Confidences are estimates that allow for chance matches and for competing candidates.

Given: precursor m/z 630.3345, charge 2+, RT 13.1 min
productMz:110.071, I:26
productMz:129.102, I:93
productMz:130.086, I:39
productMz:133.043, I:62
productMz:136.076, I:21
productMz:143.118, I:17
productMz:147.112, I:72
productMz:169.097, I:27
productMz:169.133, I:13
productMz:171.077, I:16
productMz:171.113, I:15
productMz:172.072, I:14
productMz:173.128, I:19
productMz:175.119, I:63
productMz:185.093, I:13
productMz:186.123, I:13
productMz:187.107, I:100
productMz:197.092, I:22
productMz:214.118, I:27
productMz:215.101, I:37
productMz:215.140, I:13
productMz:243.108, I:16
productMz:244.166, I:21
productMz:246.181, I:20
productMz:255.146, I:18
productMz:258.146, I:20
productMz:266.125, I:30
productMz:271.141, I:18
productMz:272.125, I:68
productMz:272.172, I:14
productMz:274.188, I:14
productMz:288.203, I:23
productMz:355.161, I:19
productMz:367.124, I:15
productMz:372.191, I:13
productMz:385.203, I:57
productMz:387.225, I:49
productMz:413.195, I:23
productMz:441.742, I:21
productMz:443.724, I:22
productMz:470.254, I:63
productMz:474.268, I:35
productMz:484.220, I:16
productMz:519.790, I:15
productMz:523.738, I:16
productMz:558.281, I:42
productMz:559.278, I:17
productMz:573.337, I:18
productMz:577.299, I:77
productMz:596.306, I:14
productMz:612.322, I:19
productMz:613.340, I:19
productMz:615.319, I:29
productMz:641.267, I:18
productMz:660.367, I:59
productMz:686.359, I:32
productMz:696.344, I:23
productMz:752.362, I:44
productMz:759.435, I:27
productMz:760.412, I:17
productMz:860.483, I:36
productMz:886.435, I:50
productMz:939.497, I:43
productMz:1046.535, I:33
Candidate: VNGETVSVAQQK (99%)
Molecular formula: C52H90N16O20 | Calculated mass: 1258.6517 Da | Matched intensity: 29% | Bond coverage: 8 of 11 | Order taken from the database: V1-N2, A9-Q11
Explained peaks: y1-H2O at 129.102, y1-NH3 at 130.086, y1 at 147.112, a2 at 186.123, b2-NH3 at 197.092, b2 at 214.118, y2-NH3 at 258.146, b3 at 271.141, int. TVSV at 387.225, y4 at 474.268, y5 at 573.337, y6 at 660.367, y7 at 759.435, y8 at 860.483, y10 at 1046.535

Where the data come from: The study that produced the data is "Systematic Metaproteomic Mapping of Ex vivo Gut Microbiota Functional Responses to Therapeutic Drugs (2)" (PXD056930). Sample details: organism: human gut metagenome; material: feces (ex vivo cultured gut microbiota). Enzyme: trypsin. The instrument was Orbitrap Exploris 480, and the fragmentation method was HCD.